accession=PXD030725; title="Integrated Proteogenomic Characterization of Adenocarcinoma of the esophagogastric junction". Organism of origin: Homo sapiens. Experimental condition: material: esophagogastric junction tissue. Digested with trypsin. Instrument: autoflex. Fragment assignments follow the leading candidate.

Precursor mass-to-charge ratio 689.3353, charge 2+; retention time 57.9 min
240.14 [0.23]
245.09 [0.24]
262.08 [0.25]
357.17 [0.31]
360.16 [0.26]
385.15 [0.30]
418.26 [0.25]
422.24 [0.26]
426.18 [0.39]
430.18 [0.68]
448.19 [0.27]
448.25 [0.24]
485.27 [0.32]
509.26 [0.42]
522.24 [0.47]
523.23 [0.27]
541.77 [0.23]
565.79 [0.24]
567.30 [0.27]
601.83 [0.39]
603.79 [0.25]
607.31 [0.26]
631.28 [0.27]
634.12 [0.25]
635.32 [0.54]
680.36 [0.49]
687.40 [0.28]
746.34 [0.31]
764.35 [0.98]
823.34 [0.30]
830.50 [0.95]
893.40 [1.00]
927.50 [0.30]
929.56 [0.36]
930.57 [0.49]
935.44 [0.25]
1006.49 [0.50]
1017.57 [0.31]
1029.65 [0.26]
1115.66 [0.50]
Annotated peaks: 240.14 is b3-H2O, 485.27 is b5, 522.24 is y4, 635.32 is y5, 746.34 is y6-H2O, 764.35 is y6, 893.40 is y7, 1006.49 is y8
Proposed peptides:
1. GSLNLEELSEMR (strong)
Chemical formula: C56H96N16O22S
Mass error: -3.3 ppm
Backbone bonds with an ion: 5 of 11
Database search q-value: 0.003
Peptide ends: one end was not made by the enzyme
Order not shown by the fragments: G1-N4, S9-R12